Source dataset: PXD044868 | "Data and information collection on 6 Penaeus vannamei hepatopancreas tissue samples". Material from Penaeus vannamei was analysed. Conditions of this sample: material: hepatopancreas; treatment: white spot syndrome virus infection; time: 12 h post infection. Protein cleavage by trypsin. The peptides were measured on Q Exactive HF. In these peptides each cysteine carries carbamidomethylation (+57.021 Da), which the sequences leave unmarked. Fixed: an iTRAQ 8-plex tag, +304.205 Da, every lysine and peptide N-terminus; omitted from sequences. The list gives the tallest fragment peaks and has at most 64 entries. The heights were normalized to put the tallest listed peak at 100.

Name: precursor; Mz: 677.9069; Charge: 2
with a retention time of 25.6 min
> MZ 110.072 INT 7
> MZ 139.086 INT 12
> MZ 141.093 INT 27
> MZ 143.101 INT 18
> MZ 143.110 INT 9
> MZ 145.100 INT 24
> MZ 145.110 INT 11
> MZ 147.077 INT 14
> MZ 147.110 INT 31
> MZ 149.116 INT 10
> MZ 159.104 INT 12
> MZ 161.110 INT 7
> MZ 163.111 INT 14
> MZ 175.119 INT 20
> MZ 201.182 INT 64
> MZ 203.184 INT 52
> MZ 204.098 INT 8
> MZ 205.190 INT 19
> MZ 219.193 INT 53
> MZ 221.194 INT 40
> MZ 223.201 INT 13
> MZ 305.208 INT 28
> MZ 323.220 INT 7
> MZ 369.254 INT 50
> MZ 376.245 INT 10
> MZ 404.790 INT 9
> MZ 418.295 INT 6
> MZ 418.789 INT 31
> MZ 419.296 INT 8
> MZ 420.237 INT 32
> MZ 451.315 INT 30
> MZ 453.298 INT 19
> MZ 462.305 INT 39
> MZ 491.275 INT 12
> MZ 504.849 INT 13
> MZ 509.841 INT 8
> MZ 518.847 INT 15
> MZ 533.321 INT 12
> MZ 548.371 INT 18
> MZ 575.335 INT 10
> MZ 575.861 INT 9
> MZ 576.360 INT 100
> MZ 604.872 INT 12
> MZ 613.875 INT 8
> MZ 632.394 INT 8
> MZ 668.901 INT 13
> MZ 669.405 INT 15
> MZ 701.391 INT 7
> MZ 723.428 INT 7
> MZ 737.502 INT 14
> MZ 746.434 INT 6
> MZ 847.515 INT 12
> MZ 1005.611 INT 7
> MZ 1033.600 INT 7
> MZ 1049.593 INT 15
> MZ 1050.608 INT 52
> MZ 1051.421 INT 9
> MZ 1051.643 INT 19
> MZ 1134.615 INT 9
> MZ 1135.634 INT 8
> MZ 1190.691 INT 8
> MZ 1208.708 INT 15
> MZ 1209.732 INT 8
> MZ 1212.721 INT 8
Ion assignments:
420.237 b1+
451.315 y1+
533.321 b2+
632.394 b3+
668.901 p-H2O++
669.405 p-NH3++
723.428 y4+
746.434 b4+
Best hit: DIVNASK, 0.90
Formula: C45[13C]14H103N15[15N]2O18 | Error: -6.3 ppm | Explained intensity: 10% | Species: Penaeus vannamei | Observed mass: 1353.799 Da | Order taken from the database: A5-S6